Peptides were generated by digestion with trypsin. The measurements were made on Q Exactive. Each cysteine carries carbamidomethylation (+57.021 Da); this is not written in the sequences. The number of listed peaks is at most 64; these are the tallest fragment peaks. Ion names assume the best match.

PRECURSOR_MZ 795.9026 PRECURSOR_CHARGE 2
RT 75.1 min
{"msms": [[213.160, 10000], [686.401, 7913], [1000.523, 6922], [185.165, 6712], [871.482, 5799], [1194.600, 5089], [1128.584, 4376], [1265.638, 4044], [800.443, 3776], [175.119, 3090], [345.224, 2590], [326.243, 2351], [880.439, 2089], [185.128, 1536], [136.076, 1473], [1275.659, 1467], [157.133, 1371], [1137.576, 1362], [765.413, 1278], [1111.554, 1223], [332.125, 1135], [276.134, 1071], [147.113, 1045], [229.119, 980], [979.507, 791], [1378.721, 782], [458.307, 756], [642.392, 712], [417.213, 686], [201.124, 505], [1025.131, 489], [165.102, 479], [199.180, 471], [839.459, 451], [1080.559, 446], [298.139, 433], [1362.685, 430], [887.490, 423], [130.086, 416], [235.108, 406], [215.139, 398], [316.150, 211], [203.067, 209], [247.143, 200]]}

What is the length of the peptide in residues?
Residues: 14.

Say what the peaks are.
175.119 is y1, 345.224 is y3, 458.307 is y4, 686.401 is y6, 800.443 is y7, 871.482 is y8, 1000.523 is y9, 1128.584 is y10, 1275.659 is y11, 1362.685 is y12, 229.119 is b2, 316.150 is b3, 1111.554 is y10-NH3, 298.139 is b3-H2O, 201.124 is a2, 203.067 is int. DS, 235.108 is int. SF, 276.134 is int. FQ

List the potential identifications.
LDSFQEANPMLGLR
Est. probability: 0.99

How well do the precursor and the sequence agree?
The computed m/z is 795.9009; the error is therefore +2.2 ppm.

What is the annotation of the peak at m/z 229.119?
Ion: b2. m/z: 229.119. Corresponds to the first 2 residues (LD), charge 1+.

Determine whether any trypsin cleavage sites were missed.
Zero.

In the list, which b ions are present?
b2 and b3.